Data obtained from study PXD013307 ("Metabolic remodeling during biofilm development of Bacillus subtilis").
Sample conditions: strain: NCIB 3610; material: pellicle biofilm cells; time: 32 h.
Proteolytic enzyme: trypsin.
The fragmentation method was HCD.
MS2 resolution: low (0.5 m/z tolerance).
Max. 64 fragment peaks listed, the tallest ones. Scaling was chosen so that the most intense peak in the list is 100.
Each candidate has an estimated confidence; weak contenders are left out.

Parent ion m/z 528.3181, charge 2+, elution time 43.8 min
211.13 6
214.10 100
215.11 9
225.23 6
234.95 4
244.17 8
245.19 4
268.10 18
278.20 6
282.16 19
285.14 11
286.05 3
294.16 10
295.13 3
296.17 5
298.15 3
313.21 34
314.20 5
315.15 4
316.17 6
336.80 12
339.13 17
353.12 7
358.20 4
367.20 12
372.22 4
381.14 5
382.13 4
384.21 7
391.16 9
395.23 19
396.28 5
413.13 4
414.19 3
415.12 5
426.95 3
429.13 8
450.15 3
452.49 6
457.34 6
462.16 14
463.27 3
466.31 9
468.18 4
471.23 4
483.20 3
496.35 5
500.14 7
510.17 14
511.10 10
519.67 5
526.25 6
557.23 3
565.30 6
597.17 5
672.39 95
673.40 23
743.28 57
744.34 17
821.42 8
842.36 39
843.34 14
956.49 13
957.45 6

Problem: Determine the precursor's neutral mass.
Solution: 1054.622 Da. Working: subtract the proton mass 1.00728 from the m/z, then multiply by 2.

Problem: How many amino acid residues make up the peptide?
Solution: It contains 10 residues.

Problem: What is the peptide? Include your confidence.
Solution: VNVAPIALMK
Assignment confidence: 0.99

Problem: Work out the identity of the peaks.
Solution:
mz,ion
214.10,b2
278.20,y2
285.14,a3
296.17,b3-NH3
313.21,b3
336.80,y6²⁺
367.20,b4-NH3
372.22,y7²⁺
384.21,b4
391.16,y3
462.16,y4
672.39,y6
673.40,y6 M+1
743.28,y7
744.34,y7 M+1
842.36,y8
843.34,y8 M+1
956.49,y9
957.45,y9 M+1

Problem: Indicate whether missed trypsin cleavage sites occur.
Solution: Count: 0.

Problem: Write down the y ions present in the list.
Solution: y2, y3, y4, y6, y7, y8 and y9.

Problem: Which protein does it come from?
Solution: Uncharacterized protein YdhF (ydhF, O05497), residues 142 to 151.

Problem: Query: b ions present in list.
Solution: b2, b3 and b4.